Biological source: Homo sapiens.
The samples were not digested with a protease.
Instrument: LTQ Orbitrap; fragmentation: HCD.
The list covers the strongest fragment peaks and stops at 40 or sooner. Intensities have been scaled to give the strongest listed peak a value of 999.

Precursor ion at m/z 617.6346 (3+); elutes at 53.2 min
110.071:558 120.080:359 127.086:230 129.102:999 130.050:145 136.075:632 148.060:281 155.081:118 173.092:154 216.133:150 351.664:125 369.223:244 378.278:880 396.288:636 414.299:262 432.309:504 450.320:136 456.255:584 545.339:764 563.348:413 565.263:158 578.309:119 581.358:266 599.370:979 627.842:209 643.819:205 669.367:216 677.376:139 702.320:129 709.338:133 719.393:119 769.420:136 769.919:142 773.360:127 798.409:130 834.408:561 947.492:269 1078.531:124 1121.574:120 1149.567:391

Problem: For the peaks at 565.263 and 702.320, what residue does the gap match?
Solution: The two peaks differ by 137.057; this matches histidine (H), residue mass 137.059.

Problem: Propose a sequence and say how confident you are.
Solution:
- YSNRVVDLMAHMASKE (prob. 99%)

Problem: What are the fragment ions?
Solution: 148.060 [y1+]; 565.263 [y5+]; 702.320 [y6+]; 351.664 [y6++]; 773.360 [y7+]; 834.408 [b7+]; 947.492 [b8+]; 1078.531 [b9+]; 1149.567 [b10+]; 643.819 [b11++]; 709.338 [b12++]; 130.050 [y1-H2O+]; 173.092 [y3-H2O++]; 1121.574 [a10+]; 110.071 [Imm-H]; 136.075 [Imm-Y]
Another precursor seems to contribute: KDTLTSRPAQGVVTTLENVSPPR, charge 4, m/z 617.34; its peaks: 369.223 [y3+]; 456.255 [y4+]; 669.367 [y6+]; 798.409 [y7+]